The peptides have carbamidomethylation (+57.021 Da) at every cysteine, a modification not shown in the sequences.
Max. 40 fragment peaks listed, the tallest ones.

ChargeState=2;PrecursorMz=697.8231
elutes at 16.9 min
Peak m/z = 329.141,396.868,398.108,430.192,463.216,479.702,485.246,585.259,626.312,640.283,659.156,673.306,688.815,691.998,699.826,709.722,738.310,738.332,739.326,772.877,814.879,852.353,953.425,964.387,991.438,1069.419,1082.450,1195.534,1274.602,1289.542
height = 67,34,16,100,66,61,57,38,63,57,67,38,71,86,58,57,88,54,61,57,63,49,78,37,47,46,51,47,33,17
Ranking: {"AQIETNPGNCYK": "strong"}
Modified residues: only the fixed ones
Calculated mass: 1393.6296 Da
Precursor error: +1.5 ppm
Protein match: TonB-dependent receptor (CCNA_00210, A0A0H3C4Q2)
Taxon: Caulobacter vibrioides
Termini: one end was not made by the enzyme
Order taken from the database: A1-Q2, P7-K12
Identified fragments: 640.283 (b6-NH3); 688.815 (prec-H2O++); 738.332 (y6); 852.353 (y7); 953.425 (y8); 1082.450 (y9); 1195.534 (y10)

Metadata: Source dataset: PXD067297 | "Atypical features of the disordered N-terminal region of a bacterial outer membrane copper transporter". Sample from Caulobacter vibrioides NA1000. Recorded for this sample: strain: NA1000; medium: PYE. Protease for the digest: trypsin. The measurements were made on timsTOF Pro.